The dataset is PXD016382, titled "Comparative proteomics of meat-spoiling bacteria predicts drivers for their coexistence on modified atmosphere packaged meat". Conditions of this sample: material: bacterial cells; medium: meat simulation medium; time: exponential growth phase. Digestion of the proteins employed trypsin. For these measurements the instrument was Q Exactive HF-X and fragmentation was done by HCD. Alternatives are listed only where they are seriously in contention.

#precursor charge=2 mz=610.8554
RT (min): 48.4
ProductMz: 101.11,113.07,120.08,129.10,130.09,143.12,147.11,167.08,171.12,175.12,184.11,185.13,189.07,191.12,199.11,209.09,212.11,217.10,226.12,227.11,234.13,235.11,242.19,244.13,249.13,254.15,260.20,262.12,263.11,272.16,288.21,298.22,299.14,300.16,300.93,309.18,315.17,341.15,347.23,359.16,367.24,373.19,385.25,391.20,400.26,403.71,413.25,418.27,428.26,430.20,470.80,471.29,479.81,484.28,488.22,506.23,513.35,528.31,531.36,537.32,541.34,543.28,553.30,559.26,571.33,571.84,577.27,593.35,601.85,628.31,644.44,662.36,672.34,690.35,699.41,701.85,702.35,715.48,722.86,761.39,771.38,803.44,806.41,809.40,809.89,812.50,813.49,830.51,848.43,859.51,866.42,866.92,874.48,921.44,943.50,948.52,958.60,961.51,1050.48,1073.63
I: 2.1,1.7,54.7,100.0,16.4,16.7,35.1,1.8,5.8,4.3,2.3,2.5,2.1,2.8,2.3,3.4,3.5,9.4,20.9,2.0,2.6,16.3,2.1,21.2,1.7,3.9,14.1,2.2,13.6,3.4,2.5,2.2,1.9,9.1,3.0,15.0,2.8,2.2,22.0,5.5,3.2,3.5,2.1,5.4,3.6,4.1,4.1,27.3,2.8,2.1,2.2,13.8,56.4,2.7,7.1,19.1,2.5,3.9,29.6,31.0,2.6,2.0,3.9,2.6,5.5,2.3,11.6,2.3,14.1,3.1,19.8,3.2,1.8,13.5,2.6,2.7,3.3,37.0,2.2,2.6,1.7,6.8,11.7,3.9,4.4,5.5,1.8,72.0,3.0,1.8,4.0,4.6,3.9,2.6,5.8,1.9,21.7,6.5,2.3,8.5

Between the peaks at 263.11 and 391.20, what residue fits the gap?
The distance between the peaks is 128.09, which fits the residue mass of lysine (K), 128.09.

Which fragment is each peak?
147.11 y1 +K; 260.20 y2 +L; 347.23 y3 +S; 418.27 y4 +A; 531.36 y5 +I; 644.44 y6 +I; 715.48 y7 +A; 830.51 y8 +D; 958.60 y9 +K; 479.81 y9++; 1073.63 y10 +D; 537.32 y10++; 263.11 b2 +FD; 391.20 b3 +K; 506.23 b4 +D; 577.27 b5 +A; 690.35 b6 +I; 803.44 b7 +I; 874.48 b8 +A; 961.51 b9 +S; 129.10 y1-H2O; 130.09 y1-NH3; 242.19 y2-H2O; 400.26 y4-H2O; 513.35 y5-H2O; 812.50 y8-H2O; 470.80 y9-H2O++; 471.29 y9-NH3++; 528.31 y10-H2O++; 373.19 b3-H2O; 488.22 b4-H2O; 559.26 b5-H2O; 672.34 b6-H2O; 943.50 b9-H2O; 235.11 a2; 662.36 a6; 601.85 precursor-H2O++; 185.13 int AI; 244.13 int DK; 254.15 int IAS-H2O; 272.16 int IAS; 298.22 int AII; 300.16 int DAI; 315.17 int KDA; 359.16 int DKD; 385.25 int IIAS; 413.25 int DAII; 428.26 int KDAI; 430.20 int DKDA; 101.11 K immonium; 120.08 F immonium

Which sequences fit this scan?
FDKDAIIASLK
Match confidence: 99%

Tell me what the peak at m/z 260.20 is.
m/z 260.20 is y2: the last 2 residues (LK), charge 1+.